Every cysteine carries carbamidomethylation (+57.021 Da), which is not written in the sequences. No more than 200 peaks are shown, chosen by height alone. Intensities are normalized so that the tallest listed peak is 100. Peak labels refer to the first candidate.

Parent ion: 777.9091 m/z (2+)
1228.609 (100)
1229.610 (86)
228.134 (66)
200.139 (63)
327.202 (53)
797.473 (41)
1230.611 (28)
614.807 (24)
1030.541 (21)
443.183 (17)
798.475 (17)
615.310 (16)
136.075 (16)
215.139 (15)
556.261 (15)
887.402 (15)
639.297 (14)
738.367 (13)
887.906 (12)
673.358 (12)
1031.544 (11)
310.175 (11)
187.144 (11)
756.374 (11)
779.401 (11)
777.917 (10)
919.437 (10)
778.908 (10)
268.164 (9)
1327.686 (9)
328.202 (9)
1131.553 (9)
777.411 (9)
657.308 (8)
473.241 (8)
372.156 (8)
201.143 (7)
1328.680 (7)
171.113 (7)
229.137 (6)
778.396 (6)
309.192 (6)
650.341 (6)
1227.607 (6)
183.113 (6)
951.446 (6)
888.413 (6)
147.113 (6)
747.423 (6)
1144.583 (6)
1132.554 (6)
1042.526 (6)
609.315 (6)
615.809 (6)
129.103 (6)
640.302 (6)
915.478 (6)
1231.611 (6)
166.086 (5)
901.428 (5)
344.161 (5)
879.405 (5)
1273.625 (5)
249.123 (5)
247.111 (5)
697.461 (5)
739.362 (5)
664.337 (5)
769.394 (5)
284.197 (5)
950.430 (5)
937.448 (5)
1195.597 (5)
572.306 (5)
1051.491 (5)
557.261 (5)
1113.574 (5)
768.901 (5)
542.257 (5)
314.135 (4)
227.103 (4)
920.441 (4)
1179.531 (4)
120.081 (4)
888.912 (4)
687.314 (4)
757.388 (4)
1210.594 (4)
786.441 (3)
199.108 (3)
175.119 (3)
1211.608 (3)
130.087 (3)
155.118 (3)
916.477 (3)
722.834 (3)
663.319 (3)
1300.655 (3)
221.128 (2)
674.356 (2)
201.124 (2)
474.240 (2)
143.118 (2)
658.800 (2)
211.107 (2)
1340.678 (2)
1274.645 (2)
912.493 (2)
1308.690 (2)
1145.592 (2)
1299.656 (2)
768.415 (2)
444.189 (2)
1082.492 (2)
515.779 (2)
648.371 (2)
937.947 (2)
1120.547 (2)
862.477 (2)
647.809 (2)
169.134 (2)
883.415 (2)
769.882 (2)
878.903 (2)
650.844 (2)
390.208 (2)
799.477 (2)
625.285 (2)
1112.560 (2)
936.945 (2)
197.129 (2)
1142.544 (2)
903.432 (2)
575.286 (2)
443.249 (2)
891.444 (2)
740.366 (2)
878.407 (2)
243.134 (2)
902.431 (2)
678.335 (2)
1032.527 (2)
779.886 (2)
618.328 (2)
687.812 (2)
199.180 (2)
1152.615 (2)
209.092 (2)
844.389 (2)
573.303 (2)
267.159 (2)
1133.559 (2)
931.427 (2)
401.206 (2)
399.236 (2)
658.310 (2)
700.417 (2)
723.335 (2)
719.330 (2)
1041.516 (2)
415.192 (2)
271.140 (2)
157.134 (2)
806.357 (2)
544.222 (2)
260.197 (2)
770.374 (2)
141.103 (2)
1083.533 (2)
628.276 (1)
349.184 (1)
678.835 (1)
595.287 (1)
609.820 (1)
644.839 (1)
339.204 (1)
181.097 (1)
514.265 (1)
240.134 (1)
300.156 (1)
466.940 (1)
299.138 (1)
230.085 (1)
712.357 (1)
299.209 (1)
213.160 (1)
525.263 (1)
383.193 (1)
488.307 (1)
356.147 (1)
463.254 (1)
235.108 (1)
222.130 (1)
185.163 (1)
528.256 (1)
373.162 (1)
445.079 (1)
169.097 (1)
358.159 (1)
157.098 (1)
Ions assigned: 147.113 = y1 +K; 310.175 = y2 +Y; 473.241 = y3 +Y; 572.306 = y4 +V; 673.358 = y5 +T; 786.441 = y6 +I; 915.478 = y7 +E; 1131.553 = y9 +TD; 1228.609 = y10 +P; 614.807 = y10²⁺; 1327.686 = y11 +V; 664.337 = y11²⁺; 228.134 = b2 +NL; 327.202 = b3 +V; 129.103 = y1-H2O; 130.087 = y1-NH3; 1210.594 = y10-H2O; 211.107 = b2-NH3; 309.192 = b3-H2O; 200.139 = a2; 299.209 = a3; 768.901 = prec-H2O²⁺; 769.394 = prec-NH3²⁺; 169.134 = internal-VP-CO; 171.113 = internal-PT-CO; 181.097 = internal-PT-H2O; 183.113 = internal-TV-H2O; 185.163 = internal-LV-CO; 187.144 = internal-IT-CO; 197.129 = internal-VP; 199.108 = internal-PT; 201.124 = internal-TV; 213.160 = internal-LV; 215.139 = internal-IT; 243.134 = internal-EI; 314.135 = internal-PTD; 358.159 = internal-DEI; 443.249 = internal-EITV; 556.261 = internal-PTDEI; 657.308 = internal-PTDEIT; 136.075 = immonium Y; 201.143 = a2 iso1; 229.137 = b2 iso1; 328.202 = b3 iso1; 557.261 = internal-PTDEI iso1; 615.310 = y10²⁺ iso1; 615.809 = y10²⁺ iso2; 658.310 = internal-PTDEIT iso1; 674.356 = y5 iso1; 916.477 = y7 iso1; 1132.554 = y9 iso1; 1133.559 = y9 iso2; 1211.608 = y10-H2O iso1; 1229.610 = y10 iso1; 1230.611 = y10 iso2; 1231.611 = y10 iso3; 1328.680 = y11 iso1
Top candidate: NLVPTDEITVYYK
Confidence in the match: secure
PTMs: none | Chemical formula: C72H111N15O23 | Calculated monoisotopic mass: 1553.7977 Da | Mass error: +3.8 ppm | Explained intensity: 55% | Cleavages seen: 10 of 12 | Protein match: Isoleucine--tRNA ligase, cytoplasmic (IARS1, P41252) | Location: 1002-1014 | Observed mass: 1553.804 Da

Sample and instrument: This sample is of Homo sapiens origin. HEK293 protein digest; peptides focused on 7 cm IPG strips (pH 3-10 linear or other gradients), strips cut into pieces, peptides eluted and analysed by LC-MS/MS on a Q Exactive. Fragmentation = HCD.